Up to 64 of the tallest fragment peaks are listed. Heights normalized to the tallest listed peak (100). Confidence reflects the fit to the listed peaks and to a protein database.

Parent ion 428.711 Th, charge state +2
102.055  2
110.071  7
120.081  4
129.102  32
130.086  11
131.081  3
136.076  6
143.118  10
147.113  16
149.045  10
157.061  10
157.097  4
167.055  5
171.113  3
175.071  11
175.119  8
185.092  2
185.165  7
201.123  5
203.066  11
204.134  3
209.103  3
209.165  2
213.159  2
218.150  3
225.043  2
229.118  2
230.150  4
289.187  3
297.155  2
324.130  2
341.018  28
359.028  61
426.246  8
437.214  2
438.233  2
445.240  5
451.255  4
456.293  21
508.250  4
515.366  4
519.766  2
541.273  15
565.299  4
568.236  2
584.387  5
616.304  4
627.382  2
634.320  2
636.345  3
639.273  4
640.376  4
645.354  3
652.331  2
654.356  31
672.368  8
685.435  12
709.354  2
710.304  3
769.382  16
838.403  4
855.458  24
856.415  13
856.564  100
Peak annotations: y1 147.113, y2 218.150, y3 289.187, y4 426.246, y5 541.273, y6 654.356, y7 769.382, b2 203.066, b5 568.236, b6 639.273, b7 710.304, y1-H2O 129.102, y1-NH3 130.086, y2-NH3 201.123, y6-H2O 636.345, a2 175.071, precursor 856.415, internal DHA 324.130, internal LDHA 437.214, Imm-H 110.071
Likeliest peptide: SDLDHAAK
Reliability: near certain, 99%
Modifications: none
Bonds covered: 7 of 7
Measured neutral mass: 855.407 Da

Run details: Organism of origin: Nicotiana benthamiana. Conditions of this sample: material: leaf nuclear fractions and isolated Cajal bodies; extract: fluorescence-activated sorted nuclei and particles, crosslink reversed; method: label-free, Orbitrap Exploris 480, top20 HCD; pooled peak list. Protein cleavage by trypsin. These are deconvoluted peaks, so an ion of higher charge, the precursor included, can appear at its 1+ m/z.